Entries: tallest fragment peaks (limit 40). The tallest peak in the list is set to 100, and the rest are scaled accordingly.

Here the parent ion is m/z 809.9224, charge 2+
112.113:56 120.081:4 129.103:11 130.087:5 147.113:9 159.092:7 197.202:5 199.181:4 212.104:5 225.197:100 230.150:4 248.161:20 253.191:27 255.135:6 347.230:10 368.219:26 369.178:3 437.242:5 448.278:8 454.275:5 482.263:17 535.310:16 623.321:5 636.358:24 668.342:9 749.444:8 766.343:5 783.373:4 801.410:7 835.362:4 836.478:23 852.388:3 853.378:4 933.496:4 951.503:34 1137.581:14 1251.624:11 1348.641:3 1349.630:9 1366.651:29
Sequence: [Delta:H(2)C(2)]-LLDNWDSLTSTVTK - 55%; else none of these - 45%
Observed mass: 1617.830 Da
Assigned peaks: 147.113: y1 +K, 248.161: y2 +T, 347.230: y3 +V, 448.278: y4 +T, 535.310: y5 +S, 636.358: y6 +T, 749.444: y7 +L, 836.478: y8 +S, 951.503: y9 +D, 1137.581: y10 +W, 1251.624: y11 +N, 1366.651: y12 +D, 253.191: b2 +[Delta:H(2)C(2)]-LL, 368.219: b3 +D, 482.263: b4 +N, 668.342: b5 +W, 783.373: b6 +D, 129.103: y1-H2O, 130.087: y1-NH3, 230.150: y2-H2O, 933.496: y9-H2O, 1348.641: y12-H2O, 1349.630: y12-NH3, 766.343: b6-NH3, 852.388: b7-H2O, 853.378: b7-NH3, 112.113: a1, 225.197: a2, 801.410: prec-NH3++, 159.092: imm(W)

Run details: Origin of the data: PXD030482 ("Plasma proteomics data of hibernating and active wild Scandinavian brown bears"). The biological material was derived from Ursus arctos arctos. The sample was digested using trypsin. The instrument in this experiment was Q Exactive HF; ions were fragmented by HCD.